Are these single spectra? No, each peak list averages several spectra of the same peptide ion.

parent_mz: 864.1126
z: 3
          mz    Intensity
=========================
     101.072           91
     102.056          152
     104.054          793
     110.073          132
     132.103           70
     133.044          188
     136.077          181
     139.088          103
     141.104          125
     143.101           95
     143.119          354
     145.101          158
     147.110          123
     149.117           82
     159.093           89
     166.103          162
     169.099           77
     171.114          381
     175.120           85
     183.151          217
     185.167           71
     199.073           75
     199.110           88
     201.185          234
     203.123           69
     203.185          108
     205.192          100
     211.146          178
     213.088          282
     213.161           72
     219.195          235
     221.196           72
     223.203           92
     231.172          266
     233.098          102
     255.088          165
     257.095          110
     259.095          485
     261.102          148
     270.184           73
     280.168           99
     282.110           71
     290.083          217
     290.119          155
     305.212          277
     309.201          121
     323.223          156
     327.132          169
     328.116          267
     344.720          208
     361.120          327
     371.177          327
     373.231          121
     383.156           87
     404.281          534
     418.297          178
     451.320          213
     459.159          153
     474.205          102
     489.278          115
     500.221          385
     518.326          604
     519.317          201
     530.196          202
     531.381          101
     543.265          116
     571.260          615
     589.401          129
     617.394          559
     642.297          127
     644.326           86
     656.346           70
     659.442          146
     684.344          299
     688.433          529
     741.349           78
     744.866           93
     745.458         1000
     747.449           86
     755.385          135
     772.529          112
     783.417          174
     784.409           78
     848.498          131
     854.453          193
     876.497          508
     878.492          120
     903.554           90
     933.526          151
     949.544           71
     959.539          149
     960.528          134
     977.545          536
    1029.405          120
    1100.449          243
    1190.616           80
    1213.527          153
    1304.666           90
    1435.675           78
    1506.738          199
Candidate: [iTRAQ8plex]-VNVAGMTPDN[Deamidated]MAPLC[Carbamidomethyl]EAIVAVL
Match probability: 99%
Formula: C105[13C]7H188N27[15N]O35S3; Monoisotopic mass: 2589.3159 Da; Intensity explained: 51%; Backbone bonds with an ion: 12 of 21; Source protein: Aspartate aminotransferase (aspC, P00509)
Assignments: 102.056 is E immonium | 104.054 is M immonium | 132.103 is y1 | 133.044 is C(cam) immonium | 213.161 is y2-H2O | 231.172 is y2 | 270.184 is internal VAV | 290.119 is internal GMT | 305.212 is tag ion | 328.116 is internal PDN[Deamidated] | 361.120 is internal C[Carbamidomethyl]EA | 371.177 is internal PLC[Carbamidomethyl] | 404.281 is b1 | 459.159 is internal PDN[Deamidated]M | 474.205 is internal LC[Carbamidomethyl]EA | 500.221 is internal PLC[Carbamidomethyl]E | 518.326 is b2 | 530.196 is internal PDN[Deamidated]MA | 571.260 is internal PLC[Carbamidomethyl]EA | 589.401 is a3 | 617.394 is b3 | 684.344 is internal PLC[Carbamidomethyl]EAI | 688.433 is b4 | 745.458 is b5 | 848.498 is a6 | 876.497 is b6 | 949.544 is a7 | 959.539 is b7-H2O | 960.528 is b7-NH3 | 977.545 is b7 | 1304.666 is b10 | 1435.675 is b11 | 1506.738 is b12

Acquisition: Origin (species): Escherichia coli. Fragmentation mode: HCD.